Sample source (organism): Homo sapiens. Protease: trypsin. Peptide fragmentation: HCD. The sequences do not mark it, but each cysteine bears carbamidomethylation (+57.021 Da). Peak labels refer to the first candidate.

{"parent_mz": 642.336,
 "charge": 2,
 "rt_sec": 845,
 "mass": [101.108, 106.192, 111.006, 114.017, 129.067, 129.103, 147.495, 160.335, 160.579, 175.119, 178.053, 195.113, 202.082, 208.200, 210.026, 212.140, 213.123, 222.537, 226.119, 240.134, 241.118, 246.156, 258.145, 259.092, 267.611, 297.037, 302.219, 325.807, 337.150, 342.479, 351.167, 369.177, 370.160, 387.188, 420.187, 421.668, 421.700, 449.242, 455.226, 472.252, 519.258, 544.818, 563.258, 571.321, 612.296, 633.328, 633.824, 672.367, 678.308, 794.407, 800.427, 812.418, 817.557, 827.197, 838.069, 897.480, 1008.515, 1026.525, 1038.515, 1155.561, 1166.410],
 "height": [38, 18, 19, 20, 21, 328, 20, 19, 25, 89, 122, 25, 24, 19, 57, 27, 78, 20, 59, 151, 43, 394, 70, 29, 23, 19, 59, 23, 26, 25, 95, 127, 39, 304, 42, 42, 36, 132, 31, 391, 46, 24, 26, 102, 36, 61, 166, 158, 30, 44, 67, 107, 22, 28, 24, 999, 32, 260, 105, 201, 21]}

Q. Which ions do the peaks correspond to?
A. 175.12 = y1, 246.16 = y2, 472.25 = y4, 571.32 = y5, 672.37 = y6, 800.43 = y7, 897.48 = y8, 449.24 = y8 2+, 1026.53 = y9, 1155.56 = y10, 258.15 = b2, 387.19 = b3, 612.30 = b5, 812.42 = b7, 1038.52 = b9, 455.23 = y4-NH3, 1008.52 = y9-H2O, 240.13 = b2-H2O, 241.12 = b2-NH3, 369.18 = b3-H2O, 370.16 = b3-NH3, 794.41 = b7-H2O, 101.11 = a1, 633.33 = precursor-H2O 2+, 633.82 = precursor-NH3 2+, 226.12 = internal PQ, 259.09 = internal EE

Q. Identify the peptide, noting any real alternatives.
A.
1. KEEPQTVPEAR: secure

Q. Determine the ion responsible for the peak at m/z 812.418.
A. m/z 812.418 is assigned as b7, that is, the first 7 residues (KEEPQTV), charge 1+.

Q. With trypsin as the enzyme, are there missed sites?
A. Yes; the enzyme missed 1, after K1.

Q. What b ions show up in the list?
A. b2, b3, b5, b7 and b9.